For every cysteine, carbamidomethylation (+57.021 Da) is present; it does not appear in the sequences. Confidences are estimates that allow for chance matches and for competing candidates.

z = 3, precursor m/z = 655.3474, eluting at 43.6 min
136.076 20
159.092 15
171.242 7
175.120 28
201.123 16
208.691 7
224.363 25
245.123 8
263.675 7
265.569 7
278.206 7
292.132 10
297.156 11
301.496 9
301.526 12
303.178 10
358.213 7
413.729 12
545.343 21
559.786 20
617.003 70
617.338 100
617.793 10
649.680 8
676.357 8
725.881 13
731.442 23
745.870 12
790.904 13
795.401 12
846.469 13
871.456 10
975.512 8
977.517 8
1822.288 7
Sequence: DLREVGRYEDSVAVLSR (0.99)
Mods: none; Mass error: +4.1 ppm; Intensity explained: 70%; Cleavages seen: 11 of 16; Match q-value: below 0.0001; Residues whose order the peaks leave open: L2-E4, G6-R7, S11-V12, L15-S16
Explained peaks:
y16³⁺+i	617.338
y16³⁺	617.003
y1	175.120
y7	731.442
y5	545.343
b9²⁺	559.786
immonium Y	136.076
a2	201.123
y8	846.469
y13²⁺	725.881
b7²⁺	413.729
b13²⁺	745.870
b14²⁺	795.401
prec-NH3³⁺	649.680
y12²⁺	676.357
y2-NH3	245.123
y9	975.512
y3-NH3	358.213

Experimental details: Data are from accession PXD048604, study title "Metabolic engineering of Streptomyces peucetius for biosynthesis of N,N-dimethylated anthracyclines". Organism: Streptomyces peucetius subsp. caesius. Protein cleavage by trypsin. Mass spectrometer: Q Exactive HF. Fragmentation method: HCD.